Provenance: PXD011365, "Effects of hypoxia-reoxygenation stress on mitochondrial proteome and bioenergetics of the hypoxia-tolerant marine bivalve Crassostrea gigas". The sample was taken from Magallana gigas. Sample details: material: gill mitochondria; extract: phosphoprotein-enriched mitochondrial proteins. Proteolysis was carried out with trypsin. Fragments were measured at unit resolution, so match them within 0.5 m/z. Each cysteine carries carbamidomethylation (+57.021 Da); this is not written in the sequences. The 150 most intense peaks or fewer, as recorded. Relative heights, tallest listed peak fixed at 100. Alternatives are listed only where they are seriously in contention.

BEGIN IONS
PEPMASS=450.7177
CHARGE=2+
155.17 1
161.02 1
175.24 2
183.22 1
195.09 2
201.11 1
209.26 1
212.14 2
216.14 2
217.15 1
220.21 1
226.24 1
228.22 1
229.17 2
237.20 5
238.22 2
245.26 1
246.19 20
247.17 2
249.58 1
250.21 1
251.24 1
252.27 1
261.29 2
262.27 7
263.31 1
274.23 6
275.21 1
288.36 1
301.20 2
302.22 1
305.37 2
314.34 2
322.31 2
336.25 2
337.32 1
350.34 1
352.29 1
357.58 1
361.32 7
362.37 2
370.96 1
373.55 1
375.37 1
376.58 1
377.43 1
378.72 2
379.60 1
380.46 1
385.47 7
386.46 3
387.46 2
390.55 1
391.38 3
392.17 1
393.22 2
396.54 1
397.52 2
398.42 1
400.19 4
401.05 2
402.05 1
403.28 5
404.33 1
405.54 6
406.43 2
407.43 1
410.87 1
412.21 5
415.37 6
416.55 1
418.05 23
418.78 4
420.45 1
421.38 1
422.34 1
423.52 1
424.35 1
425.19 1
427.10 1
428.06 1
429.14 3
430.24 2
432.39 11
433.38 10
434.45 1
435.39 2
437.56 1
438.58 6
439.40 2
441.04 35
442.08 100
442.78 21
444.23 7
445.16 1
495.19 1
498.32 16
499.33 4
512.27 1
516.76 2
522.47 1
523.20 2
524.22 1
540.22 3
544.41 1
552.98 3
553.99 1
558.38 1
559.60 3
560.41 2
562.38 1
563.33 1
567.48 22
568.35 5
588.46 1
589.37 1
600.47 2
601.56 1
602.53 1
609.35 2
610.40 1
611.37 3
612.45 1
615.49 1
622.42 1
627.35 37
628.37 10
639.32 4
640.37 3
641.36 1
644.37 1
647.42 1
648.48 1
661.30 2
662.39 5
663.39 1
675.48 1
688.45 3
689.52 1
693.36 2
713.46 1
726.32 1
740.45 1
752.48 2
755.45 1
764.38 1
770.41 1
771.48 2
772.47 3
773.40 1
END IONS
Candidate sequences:
  CIEHVSR 90%
Modifications: only the fixed ones
Matched intensity: 40%
Observed mass: 899.421 Da
Order not fixed by the main ion series: C1-I2, S6-R7
Peak annotations:
246.19,a2
262.27,y2
274.23,b2
361.32,y3
362.37,y3+i
403.28,b3
404.33,b3+i
442.08,precursor-H2O^2
498.32,y4
499.33,y4+i
540.22,b4
611.37,a5
627.35,y5
628.37,y5+i
639.32,b5